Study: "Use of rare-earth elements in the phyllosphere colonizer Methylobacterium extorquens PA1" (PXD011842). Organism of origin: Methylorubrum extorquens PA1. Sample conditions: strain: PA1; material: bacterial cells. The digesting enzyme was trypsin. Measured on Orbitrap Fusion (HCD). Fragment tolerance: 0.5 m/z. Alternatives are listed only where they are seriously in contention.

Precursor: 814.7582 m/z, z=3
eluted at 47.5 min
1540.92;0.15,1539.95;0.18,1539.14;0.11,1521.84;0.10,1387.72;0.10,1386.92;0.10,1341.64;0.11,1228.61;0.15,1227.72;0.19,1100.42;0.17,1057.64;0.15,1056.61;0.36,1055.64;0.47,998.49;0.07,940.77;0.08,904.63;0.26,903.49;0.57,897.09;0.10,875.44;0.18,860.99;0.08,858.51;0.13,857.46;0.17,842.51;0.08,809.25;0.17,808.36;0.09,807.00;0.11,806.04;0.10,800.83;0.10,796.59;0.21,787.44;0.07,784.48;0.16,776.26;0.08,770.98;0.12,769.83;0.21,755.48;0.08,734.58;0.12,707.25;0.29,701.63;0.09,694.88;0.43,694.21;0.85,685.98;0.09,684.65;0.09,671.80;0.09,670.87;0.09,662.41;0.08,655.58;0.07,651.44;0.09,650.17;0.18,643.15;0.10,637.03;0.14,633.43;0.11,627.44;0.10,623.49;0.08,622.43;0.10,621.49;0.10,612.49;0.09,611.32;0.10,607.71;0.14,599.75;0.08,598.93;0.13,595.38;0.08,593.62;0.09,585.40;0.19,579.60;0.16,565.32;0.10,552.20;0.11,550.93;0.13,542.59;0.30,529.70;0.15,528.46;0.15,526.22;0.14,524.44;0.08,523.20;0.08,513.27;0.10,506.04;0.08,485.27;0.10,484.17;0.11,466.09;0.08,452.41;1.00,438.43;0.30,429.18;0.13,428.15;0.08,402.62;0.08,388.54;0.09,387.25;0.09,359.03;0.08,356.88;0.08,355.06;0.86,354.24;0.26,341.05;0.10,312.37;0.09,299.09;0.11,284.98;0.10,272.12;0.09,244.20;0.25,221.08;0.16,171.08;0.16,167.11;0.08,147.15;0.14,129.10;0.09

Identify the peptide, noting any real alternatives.
RGEVAHGPVPTLGDPTALDRQQQ
ID confidence: very high, 99%
Also possible: n/a

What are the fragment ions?
mz,ion
129.10,a1 or y1-H2O
147.15,y1
354.24,b7^2
402.62,b8^2
452.41,b9^2
513.27,b5
607.71,b12^2
650.17,b6
694.21,b14^2
694.88,y20-H2O^3
707.25,b7
897.09,y17^2
903.49,b9
904.63,b9 iso1
1341.64,y12
1539.95,y14
1540.92,y14 iso1